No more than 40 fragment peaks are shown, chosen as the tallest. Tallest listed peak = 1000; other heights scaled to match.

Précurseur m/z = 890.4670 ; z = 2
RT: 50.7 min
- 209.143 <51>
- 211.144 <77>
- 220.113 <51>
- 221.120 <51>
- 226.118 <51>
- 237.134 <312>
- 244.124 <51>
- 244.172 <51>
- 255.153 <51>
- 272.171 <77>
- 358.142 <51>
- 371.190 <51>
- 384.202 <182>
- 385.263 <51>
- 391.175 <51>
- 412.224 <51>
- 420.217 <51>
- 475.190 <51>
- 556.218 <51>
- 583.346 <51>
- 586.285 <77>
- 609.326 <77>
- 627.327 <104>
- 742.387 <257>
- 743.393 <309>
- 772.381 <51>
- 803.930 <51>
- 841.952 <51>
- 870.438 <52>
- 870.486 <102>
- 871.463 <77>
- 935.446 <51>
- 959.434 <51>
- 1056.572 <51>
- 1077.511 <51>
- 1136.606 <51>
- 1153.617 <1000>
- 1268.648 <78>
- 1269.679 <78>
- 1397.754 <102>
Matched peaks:
272.171 y2 +PR
385.263 y3 +I
742.387 y6 +PME
870.486 y7 +K
1056.572 y8 +W
1153.617 y9 +P
1268.648 y10 +D
237.134 b2 +VH
384.202 b3 +F
627.327 b5 +KD
1136.606 y9-NH3
209.143 a2
211.144 internal-IP
358.142 internal-PME
Proposed sequence: VHFKDPWKPMEIPR
How sure: confident, 99%
Alternative assignments: none in contention
Mods: none; Molecular formula: C84H126N22O19S; Theoretical neutral mass: 1778.9290 Da; Mass error: -5.4 ppm; Share of listed intensity explained: 58%; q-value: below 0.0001; Neutral mass: 1778.919 Da; Residues whose order the peaks leave open: V1-H2, P9-E11, P13-R14

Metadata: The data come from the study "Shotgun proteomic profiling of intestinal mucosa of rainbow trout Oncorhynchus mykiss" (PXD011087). This sample is of Oncorhynchus mykiss origin. Sample details: material: posterior intestinal mucosa; treatment: Yersinia ruckeri biotype 1 (CSF007-82) bath exposure; time: 3 days post exposure; extract: FASP tryptic digest. The proteins had been digested by trypsin. The instrument used was TripleTOF 5600.